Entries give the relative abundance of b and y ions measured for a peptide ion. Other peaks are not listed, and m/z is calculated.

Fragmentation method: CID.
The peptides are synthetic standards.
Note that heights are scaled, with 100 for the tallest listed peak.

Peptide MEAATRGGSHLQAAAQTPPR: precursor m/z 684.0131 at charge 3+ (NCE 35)
261.090|5 (b2)
272.172|5 (y2)
332.127|5 (b3)
369.224|35 (y3)
370.706|8 (y7 2+)
403.165|5 (b4)
470.272|27 (y4)
499.727|65 (b10 2+)
526.796|8 (y10 2+)
556.269|73 (b11 2+)
595.325|8 (y11 2+)
598.331|32 (y5)
620.299|76 (b12 2+)
655.817|100 (b13 2+)
660.313|14 (b6)
667.352|24 (y13 2+)
669.368|57 (y6)
691.336|11 (b14 2+)
717.335|3 (b7)
726.854|35 (b15 2+)
740.405|57 (y7)
774.356|5 (b8)
790.884|32 (b16 2+)
811.442|84 (y8)
824.437|11 (y16 2+)
841.407|30 (b17 2+)
859.956|11 (y17 2+)
861.388|11 (b9)
895.474|51 (y18 2+)
938.460|8 (b19 2+)
939.501|65 (y9)
959.996|14 (y19 2+)
998.447|27 (b10)
1052.585|14 (y10)
1111.531|11 (b11)

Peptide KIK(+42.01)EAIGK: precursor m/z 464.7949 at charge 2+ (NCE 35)
147.113|11 (y1)
204.134|46 (y2)
242.186|5 (b2)
317.218|18 (y3)
344.205|2 (y6 2+)
388.255|30 (y4)
391.742|3 (b7 2+)
400.747|14 (y7 2+)
412.292|9 (b3)
517.298|23 (y5)
541.334|17 (b4)
612.372|17 (b5)
687.404|80 (y6)
725.456|71 (b6)
782.477|38 (b7)
800.488|100 (y7)

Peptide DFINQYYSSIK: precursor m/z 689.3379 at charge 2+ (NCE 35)
260.197|5 (y2)
263.103|26 (b2)
347.229|12 (y3)
376.187|18 (b3)
434.261|34 (y4)
444.727|1 (y7 2+)
490.230|10 (b4)
501.748|6 (y8 2+)
558.290|45 (y9 2+)
597.324|36 (y5)
618.288|17 (b5)
631.824|6 (y10 2+)
760.388|41 (y6)
781.352|18 (b6)
888.446|22 (y7)
944.415|17 (b7)
1002.489|100 (y8)
1031.447|8 (b8)
1115.573|28 (y9)
1118.479|7 (b9)
1231.563|9 (b10)

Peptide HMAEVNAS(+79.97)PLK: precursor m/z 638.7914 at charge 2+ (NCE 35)
260.197|2 (y2)
269.107|82 (b2)
340.144|8 (b3)
357.250|27 (y3)
404.702|2 (y7 2+)
460.670|3 (b8 2+)
469.186|17 (b4)
504.742|1 (y9 2+)
509.197|2 (b9 2+)
524.248|10 (y4)
565.739|2 (b10 2+)
568.255|14 (b5)
570.262|4 (y10 2+)
595.285|9 (y5)
682.298|8 (b6)
709.328|11 (y6)
753.335|7 (b7)
808.396|15 (y7)
920.333|4 (b8)
937.439|11 (y8)
1008.476|100 (y9)
1130.470|7 (b10)
1139.517|26 (y10)

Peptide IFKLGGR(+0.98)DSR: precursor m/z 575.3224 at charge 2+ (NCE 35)
175.119|2 (y1)
261.160|8 (b2)
262.151|100 (y2)
377.178|21 (y3)
389.255|16 (b3)
444.751|1 (b8 2+)
445.246|82 (y8 2+)
488.267|1 (b9 2+)
502.339|55 (b4)
518.780|23 (y9 2+)
534.263|4 (y4)
559.360|10 (b5)
591.284|13 (y5)
616.382|2 (b6)
648.306|94 (y6)
761.390|86 (y7)
773.467|2 (b7)
888.494|77 (b8)
889.485|43 (y8)
975.526|2 (b9)